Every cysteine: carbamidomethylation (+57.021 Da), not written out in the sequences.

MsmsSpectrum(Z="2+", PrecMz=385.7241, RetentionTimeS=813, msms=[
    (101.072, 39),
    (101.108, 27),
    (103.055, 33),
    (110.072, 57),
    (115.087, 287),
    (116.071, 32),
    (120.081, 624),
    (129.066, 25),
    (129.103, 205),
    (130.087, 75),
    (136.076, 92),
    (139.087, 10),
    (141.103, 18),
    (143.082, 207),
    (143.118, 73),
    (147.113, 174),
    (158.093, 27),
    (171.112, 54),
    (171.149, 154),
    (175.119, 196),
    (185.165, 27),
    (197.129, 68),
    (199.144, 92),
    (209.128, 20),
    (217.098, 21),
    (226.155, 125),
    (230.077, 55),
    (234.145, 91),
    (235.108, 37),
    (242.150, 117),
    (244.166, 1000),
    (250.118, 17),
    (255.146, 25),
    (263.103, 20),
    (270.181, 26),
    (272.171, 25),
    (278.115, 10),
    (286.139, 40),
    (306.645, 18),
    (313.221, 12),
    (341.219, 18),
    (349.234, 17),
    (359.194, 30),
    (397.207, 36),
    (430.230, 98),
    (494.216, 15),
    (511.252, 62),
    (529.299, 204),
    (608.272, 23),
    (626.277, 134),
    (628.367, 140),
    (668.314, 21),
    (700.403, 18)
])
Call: AAVVADPK
Certainty: 0.99
Competing matches: none found
Modified residues: none | Precursor mass error: +0.3 ppm | Share of listed intensity explained: 62% | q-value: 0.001 | Precursor neutral mass: 769.434 Da | Stretches of unproven order: none
Ions assigned: 101.108 is imm. K, 115.087 is a2, 129.103 is y1-H2O, 130.087 is y1-NH3, 143.082 is b2, 143.118 is internal AV-CO, 147.113 is y1, 171.112 is internal AV, 171.149 is internal VV-CO, 199.144 is internal VV, 226.155 is y2-H2O, 242.150 is b3, 244.166 is y2, 270.181 is internal AVV, 286.139 is internal VAD, 313.221 is a4, 341.219 is b4, 359.194 is y3, 430.230 is y4, 529.299 is y5, 628.367 is y6

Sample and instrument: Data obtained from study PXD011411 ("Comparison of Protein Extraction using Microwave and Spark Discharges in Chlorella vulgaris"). The analysed material came from Chlorella vulgaris. Sample conditions: material: whole cells; treatment: spark discharge; extract: pellet; time: directly processed. Digestion of the proteins employed trypsin. How were the spectra acquired? On Q Exactive, using HCD.